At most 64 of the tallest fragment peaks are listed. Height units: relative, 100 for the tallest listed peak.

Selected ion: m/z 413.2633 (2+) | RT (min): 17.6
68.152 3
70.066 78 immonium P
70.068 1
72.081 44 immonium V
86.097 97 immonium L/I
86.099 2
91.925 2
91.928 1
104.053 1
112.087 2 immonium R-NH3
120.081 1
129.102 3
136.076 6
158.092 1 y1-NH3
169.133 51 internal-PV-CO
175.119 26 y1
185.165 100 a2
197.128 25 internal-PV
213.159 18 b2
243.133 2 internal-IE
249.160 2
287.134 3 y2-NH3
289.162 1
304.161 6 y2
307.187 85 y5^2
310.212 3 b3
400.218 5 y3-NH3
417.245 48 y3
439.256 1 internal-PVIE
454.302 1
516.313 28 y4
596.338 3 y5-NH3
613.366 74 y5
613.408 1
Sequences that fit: {"VIPVIER": "95%"}
Mass error: +0.1 ppm

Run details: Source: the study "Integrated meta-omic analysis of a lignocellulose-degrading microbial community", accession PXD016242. Sample conditions: organism: SEM1b microbial consortium (Ruminiclostridium thermocellum, Coprothermobacter proteolyticus, Methanothermobacter thermautotrophicus and others); material: cells from culture; medium: spruce cellulose medium; time: 13 h. Enzymatic digestion was performed using trypsin. The mass spectrometer used was Q Exactive, with HCD as the fragmentation method.